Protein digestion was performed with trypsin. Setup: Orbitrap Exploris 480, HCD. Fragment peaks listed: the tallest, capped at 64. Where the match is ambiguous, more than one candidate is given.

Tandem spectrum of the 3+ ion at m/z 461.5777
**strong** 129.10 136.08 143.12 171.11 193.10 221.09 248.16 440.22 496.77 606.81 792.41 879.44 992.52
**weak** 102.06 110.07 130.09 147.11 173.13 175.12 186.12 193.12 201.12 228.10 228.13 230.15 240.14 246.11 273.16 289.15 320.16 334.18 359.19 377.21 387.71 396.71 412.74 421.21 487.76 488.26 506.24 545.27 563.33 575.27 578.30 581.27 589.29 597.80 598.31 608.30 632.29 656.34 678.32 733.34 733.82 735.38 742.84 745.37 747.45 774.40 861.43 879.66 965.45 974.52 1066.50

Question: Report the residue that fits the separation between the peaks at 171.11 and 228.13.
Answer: Between the peaks lies a gap of 57.02, matching glycine (G), for which the residue mass is 57.02.

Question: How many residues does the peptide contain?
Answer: The peptide is 13 residues long.

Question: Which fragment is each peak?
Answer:
* 102.06 = immonium E
* 129.10 = y1-18
* 130.09 = y1-17
* 136.08 = immonium Y
* 143.12 = a2
* 147.11 = y1
* 171.11 = b2
* 173.13 = LS-28 internal
* 186.12 = GK internal
* 193.10 = GY-28 internal
* 201.12 = LS internal
* 221.09 = GY internal
* 228.13 = b3
* 230.15 = y2-18
* 248.16 = y2
* 273.16 = SGK internal
* 320.16 = VGY internal
* 334.18 = GYL internal
* 359.19 = y3-18
* 377.21 = y3
* 396.71 = y7^2
* 421.21 = GYLS internal
* 440.22 = y8^2
* 487.76 = y9-18^2
* 488.26 = y9-17^2
* 496.77 = y9^2
* 506.24 = y4
* 578.30 = y10^2
* 589.29 = y5-18
* 597.80 = y11-18^2
* 598.31 = y11-18^2 isotope
* 606.81 = y11^2
* 656.34 = y12^2
* 774.40 = y7-18
* 792.41 = y7
* 861.43 = y8-18
* 879.44 = y8
* 974.52 = y9-18
* 992.52 = y9

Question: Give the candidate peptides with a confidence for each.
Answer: AVGYLSGKTEETK - 0.99

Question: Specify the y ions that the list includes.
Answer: y1, y2, y3, y4, y7, y8, y9, y10, y11 and y12.

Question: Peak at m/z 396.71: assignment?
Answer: m/z: 396.71 | Ion: y7^2 | Description: the last 7 residues (GKTEETK), charge 2+

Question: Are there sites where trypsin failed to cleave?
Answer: Yes, 1: after K8.